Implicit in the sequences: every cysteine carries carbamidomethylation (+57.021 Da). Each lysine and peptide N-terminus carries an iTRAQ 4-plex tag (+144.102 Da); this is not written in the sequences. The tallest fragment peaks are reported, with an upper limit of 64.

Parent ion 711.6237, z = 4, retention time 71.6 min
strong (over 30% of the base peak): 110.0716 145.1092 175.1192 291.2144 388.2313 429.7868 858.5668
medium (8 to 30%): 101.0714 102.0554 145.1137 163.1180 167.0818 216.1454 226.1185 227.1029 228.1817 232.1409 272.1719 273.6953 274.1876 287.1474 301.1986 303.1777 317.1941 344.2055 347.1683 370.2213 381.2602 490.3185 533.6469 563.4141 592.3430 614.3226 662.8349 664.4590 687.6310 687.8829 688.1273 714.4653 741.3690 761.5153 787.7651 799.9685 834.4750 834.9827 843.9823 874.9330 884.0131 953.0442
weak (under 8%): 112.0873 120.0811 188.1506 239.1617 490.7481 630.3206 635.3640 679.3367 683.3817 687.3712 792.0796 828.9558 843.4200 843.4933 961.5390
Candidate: ATAPQTQHVS[Phospho]PMRQVEPPTKK, probable, 85%; ATAPQT[Phospho]QHVSPMRQVEPPTKK, unlikely, 5%
Modifications: phosphorylation on S10; Theoretical neutral mass: 2842.4890 Da; Error: -8.2 ppm; Explained intensity: 61%; Bonds covered: 9 of 20; Protein match: Elongation factor 1-delta (Eef1d, P57776); Position in protein: 124-144; Taxon: Mus musculus
Ions assigned for the leading candidate:
101.07  imm Q
102.06  imm E
110.07  imm H
112.09  imm R-NH3
145.11  intact tag
188.15  a1
216.15  b1
226.12  internal PQ
227.10  internal EP
273.70  y2-NH3^2+
274.19  y1-NH3
291.21  y1
317.19  b2
370.22  b3-H2O
381.26  y4^2+
388.23  b3
429.79  y5^2+
533.65  y11^3+
563.41  y2
664.46  y3
741.37  internal PMRQVE
761.52  y4
799.97  y11^2+
834.48  y12-H3PO4^2+
834.98  y12-H3PO4^2+ isotope
858.57  y5
884.01  y13-H3PO4^2+

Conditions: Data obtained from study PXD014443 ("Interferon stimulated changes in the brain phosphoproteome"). The biological material was derived from Mus musculus. Experimental condition: material: primary astrocytes; extract: singly phosphorylated peptides; fraction: 2. Peptides were produced with trypsin as the protease. Spectra from Q Exactive.